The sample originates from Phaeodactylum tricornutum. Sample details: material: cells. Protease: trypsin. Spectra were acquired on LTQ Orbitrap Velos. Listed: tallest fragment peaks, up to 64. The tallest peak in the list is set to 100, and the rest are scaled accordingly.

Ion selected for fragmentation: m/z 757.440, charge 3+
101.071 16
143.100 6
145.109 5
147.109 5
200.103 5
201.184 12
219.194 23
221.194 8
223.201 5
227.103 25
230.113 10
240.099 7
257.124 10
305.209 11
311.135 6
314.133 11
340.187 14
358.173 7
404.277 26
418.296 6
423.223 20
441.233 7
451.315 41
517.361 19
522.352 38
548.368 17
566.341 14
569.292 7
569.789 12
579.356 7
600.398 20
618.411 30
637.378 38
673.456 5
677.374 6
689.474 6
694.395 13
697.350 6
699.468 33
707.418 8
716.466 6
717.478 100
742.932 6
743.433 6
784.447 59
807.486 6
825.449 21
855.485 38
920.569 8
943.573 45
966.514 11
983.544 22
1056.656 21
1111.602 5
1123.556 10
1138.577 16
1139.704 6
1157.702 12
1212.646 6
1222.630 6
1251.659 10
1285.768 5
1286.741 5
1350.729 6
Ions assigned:
  101.071 imm Q
  305.209 intact tag
  418.296 b1
  451.315 y1
  566.341 y2
  677.374 y3-NH3
  694.395 y3
  807.486 y4
  825.449 b4
  920.569 y5
  1138.577 b7
  1251.659 b8
  1350.729 b9
Peptide: [iTRAQ8plex]-LM[Oxidation]M[Oxidation]LPTDLVLLQDK[iTRAQ8plex]
Reliability: 0.90
Chemical formula: C87[13C]14H176N22[15N]2O29S2; Monoisotopic mass: 2269.2887 Da; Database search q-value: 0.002; Species: Phaeodactylum tricornutum; Order taken from the database: M2-L4, P5-D7